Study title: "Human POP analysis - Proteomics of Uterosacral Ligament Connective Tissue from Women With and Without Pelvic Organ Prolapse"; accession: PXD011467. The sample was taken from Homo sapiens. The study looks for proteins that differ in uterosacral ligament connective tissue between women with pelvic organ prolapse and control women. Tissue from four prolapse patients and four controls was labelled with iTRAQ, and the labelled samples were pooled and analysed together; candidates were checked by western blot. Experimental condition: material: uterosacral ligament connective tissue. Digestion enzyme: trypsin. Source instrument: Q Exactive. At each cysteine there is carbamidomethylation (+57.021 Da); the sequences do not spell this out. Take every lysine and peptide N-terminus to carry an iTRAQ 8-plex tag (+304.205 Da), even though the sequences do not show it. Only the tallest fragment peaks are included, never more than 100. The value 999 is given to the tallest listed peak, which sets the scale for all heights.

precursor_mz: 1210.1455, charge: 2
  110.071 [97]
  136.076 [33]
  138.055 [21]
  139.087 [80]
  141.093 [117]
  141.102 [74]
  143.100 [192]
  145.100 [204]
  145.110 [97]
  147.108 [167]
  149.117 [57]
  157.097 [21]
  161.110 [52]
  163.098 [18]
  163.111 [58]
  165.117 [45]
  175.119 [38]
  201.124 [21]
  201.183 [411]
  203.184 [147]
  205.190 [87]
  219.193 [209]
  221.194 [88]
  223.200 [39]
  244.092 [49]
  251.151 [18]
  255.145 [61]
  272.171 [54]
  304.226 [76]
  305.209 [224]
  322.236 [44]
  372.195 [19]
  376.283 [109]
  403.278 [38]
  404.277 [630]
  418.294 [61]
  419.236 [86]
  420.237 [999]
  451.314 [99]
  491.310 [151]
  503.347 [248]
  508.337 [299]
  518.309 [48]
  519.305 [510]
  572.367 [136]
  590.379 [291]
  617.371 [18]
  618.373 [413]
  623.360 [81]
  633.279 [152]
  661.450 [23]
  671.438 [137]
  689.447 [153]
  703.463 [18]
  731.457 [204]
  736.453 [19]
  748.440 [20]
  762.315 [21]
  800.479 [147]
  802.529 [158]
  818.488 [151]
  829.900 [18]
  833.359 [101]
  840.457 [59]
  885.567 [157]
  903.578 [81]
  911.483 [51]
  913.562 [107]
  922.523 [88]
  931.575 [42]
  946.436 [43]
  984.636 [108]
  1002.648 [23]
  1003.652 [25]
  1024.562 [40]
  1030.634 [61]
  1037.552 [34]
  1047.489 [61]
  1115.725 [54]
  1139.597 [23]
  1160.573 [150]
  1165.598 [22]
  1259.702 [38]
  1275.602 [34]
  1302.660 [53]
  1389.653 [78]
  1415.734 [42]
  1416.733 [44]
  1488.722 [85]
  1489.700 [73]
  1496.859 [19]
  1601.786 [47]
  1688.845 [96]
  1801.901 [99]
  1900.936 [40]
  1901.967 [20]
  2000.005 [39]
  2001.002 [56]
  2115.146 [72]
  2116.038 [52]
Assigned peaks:
- y1 +R, 175.119
- y2 +P, 272.171
- y5 +SNC, 633.279
- y6 +E, 762.315
- y7 +A, 833.359
- y8 +I, 946.436
- y9 +T, 1047.489
- y10 +L, 1160.573
- y11 +D, 1275.602
- y12 +N, 1389.653
- y13 +V, 1488.722
- y14 +I, 1601.786
- y15 +S, 1688.845
- y16 +L, 1801.901
- b1 +D, 420.237
- b2 +V, 519.305
- b3 +V, 618.373
- b4 +L, 731.457
- b5 +S, 818.488
- b6 +I, 931.575
- b7 +V, 1030.634
- b9 +ND, 1259.702
- y2-NH3, 255.145
- b5-H2O, 800.479
- b6-H2O, 913.562
- a2, 491.310
- a3, 590.379
- a4, 703.463
- a6, 903.578
- a7, 1002.648
- tag ion, 305.209
- a7 13C, 1003.652
Best candidate: DVVLSIVNDLTIAESNCPR (confident)
Formula: C96[13C]7H175N28[15N]O35S; Mass error: +1.4 ppm; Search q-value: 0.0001; From protein: Collagen alpha-3(VI) chain (COL6A3, P12111); Protein's organism: Homo sapiens; Precursor neutral mass: 2418.276 Da; Residues whose order the peaks leave open: S15-C17